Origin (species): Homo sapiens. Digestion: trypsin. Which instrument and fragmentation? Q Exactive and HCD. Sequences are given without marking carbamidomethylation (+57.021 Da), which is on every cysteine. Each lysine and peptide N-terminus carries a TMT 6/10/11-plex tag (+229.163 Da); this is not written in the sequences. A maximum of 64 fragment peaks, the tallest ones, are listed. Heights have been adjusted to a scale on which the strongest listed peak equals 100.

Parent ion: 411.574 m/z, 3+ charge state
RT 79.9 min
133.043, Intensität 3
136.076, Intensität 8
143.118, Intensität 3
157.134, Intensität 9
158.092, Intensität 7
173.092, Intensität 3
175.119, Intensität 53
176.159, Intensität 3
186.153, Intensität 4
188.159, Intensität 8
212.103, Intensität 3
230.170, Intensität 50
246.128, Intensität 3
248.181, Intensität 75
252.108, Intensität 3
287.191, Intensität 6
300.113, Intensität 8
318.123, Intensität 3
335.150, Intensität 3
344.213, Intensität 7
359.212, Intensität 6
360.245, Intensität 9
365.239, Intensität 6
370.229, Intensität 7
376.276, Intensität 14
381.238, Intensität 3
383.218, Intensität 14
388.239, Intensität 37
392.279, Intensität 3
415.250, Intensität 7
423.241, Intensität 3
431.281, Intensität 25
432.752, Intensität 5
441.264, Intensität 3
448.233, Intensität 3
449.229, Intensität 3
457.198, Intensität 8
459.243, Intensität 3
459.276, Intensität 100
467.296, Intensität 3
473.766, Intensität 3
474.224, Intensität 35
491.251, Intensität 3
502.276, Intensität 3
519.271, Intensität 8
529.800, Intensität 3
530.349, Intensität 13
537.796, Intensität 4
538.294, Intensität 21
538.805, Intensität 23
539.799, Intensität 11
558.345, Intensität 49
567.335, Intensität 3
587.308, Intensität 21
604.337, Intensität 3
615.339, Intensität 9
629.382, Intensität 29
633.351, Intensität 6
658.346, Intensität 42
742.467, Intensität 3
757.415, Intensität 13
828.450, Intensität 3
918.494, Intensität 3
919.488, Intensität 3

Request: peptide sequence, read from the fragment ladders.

In neutral form, the 3+ precursor at m/z 411.574 has a mass of 1231.700 Da.

In the y series, reading runs from the C-terminus and begins at water plus a proton (19.018):
y1 175.119: +156.101 = R
y3 491.251: +316.132 = a gap that may be C(+57.02) + R (this step gives no order)
y4 604.337: +113.086 = L/I
What is left from the last y ion to MH+: 628.37 = an unread stretch

Starting from a proton (1.007), the b series reads from the N-terminus:
b1 287.191: +286.184 = G with the terminal +229.16
b2 388.239: +101.048 = T
b3 459.276: +71.037 = A
b4 558.345: +99.069 = V
b5 629.382: +71.037 = A
b6 742.467: +113.085 = L/I
From: last b ion; to: whole peptide (MH+ - H2O); difference: 472.23 = an unread stretch

Result: GTAVAL[gap 316.132]R, incomplete where a mass is shown. Any L could be I.

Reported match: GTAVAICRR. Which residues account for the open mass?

C(cam)R accounts for the 316.132 gap (calc. 316.132).
Its calculated mass is 1231.702 Da, and the precursor gives 1231.700.

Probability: 99%
Peak assignments:
immonium C(cam): 133.043
y1-NH3: 158.092
internal TA: 173.092
y1: 175.119
tag ion: 230.170
y3++: 246.128
b1: 287.191
a2: 360.245
b2-H2O: 370.229
b2: 388.239
y7++: 423.241
a3: 431.281
b3-H2O: 441.264
b3: 459.276
y8++: 473.766
y3-NH3: 474.224
y3: 491.251
b8++: 529.800
a4: 530.349
b4: 558.345
y4-NH3: 587.308
y4: 604.337
b5: 629.382
y5-NH3: 658.346
b6: 742.467
y6-NH3: 757.415
y7-NH3: 828.450